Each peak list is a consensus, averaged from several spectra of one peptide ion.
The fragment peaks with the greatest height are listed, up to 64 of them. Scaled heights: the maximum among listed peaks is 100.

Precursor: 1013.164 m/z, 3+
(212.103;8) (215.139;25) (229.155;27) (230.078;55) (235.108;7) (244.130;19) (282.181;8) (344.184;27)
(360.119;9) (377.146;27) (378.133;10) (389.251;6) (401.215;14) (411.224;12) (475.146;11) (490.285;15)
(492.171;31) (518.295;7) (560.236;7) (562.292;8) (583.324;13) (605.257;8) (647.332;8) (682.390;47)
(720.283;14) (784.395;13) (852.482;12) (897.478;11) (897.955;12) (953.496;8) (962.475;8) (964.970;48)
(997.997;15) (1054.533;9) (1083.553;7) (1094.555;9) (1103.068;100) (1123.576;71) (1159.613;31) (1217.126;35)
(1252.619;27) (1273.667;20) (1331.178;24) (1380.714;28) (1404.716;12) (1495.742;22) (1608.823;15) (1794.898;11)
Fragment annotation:
389.251	y3 +TLR
518.295	y4 +E
647.332	y5 +E
784.395	y6 +H
897.478	y7 +L
1123.576	y9 +PE
562.292	y9^2+
1252.619	y10 +E
1380.714	y11 +K
1495.742	y12 +D
1608.823	y13 +L
1794.898	y14 +W
897.955	y14^2+
962.475	y15^2+ +E
997.997	y16^2+ +A
1054.533	y17^2+ +I
1103.068	y18^2+ +P
1159.613	y19^2+ +L
1217.126	y20^2+ +D
1273.667	y21^2+ +L
1331.178	y22^2+ +D
1404.716	y23^2+ +F
230.078	b2 +ND
377.146	b3 +F
492.171	b4 +D
605.257	b5 +L
720.283	b6 +D
1094.555	y18-17^2+
360.119	b3-17
475.146	b4-17
215.139	internal TL
244.130	internal DK
282.181	internal PIA
344.184	internal ETL
378.133	internal DFD
411.224	internal PIAE
Rank 1: NDFDLDLPIAEWLDKEPELHEETLR
Estimated confidence: high, 99%
Molecular formula: C136H205N33O46; Monoisotopic mass: 3036.4716 Da; Source protein: Protein translocase subunit SecA (secA, P10408)

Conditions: The analysed material came from Escherichia coli. Fragmentation by HCD.